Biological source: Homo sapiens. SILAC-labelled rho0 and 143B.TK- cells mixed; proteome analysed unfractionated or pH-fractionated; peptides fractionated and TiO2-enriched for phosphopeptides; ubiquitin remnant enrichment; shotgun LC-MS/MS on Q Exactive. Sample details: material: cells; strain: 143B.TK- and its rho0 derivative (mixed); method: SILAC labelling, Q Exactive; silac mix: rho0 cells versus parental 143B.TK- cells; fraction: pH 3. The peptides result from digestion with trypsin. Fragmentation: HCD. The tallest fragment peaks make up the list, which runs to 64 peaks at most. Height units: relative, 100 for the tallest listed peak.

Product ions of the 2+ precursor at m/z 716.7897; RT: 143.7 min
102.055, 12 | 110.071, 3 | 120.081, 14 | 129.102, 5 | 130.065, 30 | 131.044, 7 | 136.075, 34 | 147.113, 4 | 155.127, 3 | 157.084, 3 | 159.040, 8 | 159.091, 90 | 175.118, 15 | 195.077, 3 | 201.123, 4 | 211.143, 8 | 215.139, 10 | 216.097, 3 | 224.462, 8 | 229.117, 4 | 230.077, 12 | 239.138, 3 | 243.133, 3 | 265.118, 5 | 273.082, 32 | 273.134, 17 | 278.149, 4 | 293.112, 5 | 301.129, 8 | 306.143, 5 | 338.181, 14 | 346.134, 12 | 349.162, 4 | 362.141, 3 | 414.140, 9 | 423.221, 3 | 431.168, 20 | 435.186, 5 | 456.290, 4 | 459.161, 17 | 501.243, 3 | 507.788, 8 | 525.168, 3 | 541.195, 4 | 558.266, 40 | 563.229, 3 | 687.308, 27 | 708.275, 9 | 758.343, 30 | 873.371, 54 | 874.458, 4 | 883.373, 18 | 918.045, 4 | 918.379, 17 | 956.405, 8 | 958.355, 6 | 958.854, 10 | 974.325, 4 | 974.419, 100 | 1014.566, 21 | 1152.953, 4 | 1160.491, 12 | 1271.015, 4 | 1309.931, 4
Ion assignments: 175.118 is y1+, 338.181 is y2+, 501.243 is y3+, 558.266 is y4+, 687.308 is y5+, 758.343 is y6+, 873.371 is y7+, 974.419 is y8+, 1160.491 is y9+, 159.040 is b1+, 273.082 is b2+, 459.161 is b3+, 956.405 is y8-H2O+, 131.044 is a1+, 431.168 is a3+, 708.275 is precursor-NH3++, 273.134 is internal NW-CO, 301.129 is internal NW, 102.055 is E immonium, 136.075 is Y immonium, 159.091 is W immonium
What it could be:
- (+43.01)-DNWTDAEGYYR: 0.99
Bond coverage: 10 of 10
Source protein: Serine/threonine-protein kinase PRP4 homolog (PRP4K, Q13523)
Measured neutral mass: 1431.565 Da